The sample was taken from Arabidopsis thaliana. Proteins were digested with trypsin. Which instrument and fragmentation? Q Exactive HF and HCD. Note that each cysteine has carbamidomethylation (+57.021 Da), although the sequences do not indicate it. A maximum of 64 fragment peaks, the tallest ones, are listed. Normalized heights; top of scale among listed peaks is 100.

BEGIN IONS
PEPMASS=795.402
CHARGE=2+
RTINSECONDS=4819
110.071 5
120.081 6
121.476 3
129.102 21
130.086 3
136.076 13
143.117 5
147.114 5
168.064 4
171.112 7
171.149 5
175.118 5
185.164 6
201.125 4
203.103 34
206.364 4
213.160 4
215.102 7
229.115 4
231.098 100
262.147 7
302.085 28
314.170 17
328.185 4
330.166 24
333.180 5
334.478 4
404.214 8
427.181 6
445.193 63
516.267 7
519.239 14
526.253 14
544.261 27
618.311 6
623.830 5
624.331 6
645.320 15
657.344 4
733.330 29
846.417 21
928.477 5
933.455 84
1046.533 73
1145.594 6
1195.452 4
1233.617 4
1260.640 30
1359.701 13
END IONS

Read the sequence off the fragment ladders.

The precursor's neutral mass is 1588.789 Da, given m/z 795.402 and charge 2+.

y series | from C-terminus | start H2O + H+ (19.018):
y1 147.114: +128.096 = K
y ion 333.180: +186.066 = possibly W, or A + D, or E + G (order not shown)
y ion 404.214: +71.034 = A
y ion 519.239: +115.025 = D
y ion 618.311: +99.072 = V
y ion 733.330: +115.019 = D
y ion 846.417: +113.087 = L/I
y ion 933.455: +87.038 = S
y ion 1046.533: +113.078 = L/I
y ion 1145.594: +99.061 = V
y ion 1260.640: +115.046 = D
y ion 1359.701: +99.061 = V
From the final y ion to the whole peptide (MH+): 230.10 = possibly E + T, or M + V (order not shown)

b ladder, starting at 1.007 for a proton, read from the N-terminus:
b2 231.098: +230.091 = possibly E + T, or M + V (order not shown)
b3 330.166: +99.068 = V
b4 445.193: +115.027 = D
b5 544.261: +99.068 = V
b6 657.344: +113.083 = L/I

So far the sequence reads {230.091}VDVLSLDVDA{186.066}K, with masses in place of the unread parts. Leu and Ile weigh the same, so both are written L.

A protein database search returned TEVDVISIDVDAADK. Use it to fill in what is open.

Gap 230.091 -> TE (230.090)
Gap 186.066 -> AD (186.064)
Peptide mass: 1588.783 Da (calculated).

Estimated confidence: high
Marked peaks:
* 147.114 = y(1)
* 333.180 = y(3)
* 404.214 = y(4)
* 519.239 = y(5)
* 618.311 = y(6)
* 733.330 = y(7)
* 846.417 = y(8)
* 933.455 = y(9)
* 1046.533 = y(10)
* 1145.594 = y(11)
* 1260.640 = y(12)
* 1359.701 = y(13)
* 231.098 = b(2)
* 330.166 = b(3)
* 445.193 = b(4)
* 544.261 = b(5)
* 657.344 = b(6)
* 129.102 = y(1)-H2O
* 130.086 = y(1)-NH3
* 427.181 = b(4)-H2O
* 526.253 = b(5)-H2O
* 203.103 = a(2)
* 516.267 = a(5)
* 185.164 = internal-VI-CO
* 201.125 = internal-IS
* 213.160 = internal-VI
* 215.102 = internal-VD
* 314.170 = internal-VDV
* 328.185 = internal-DVI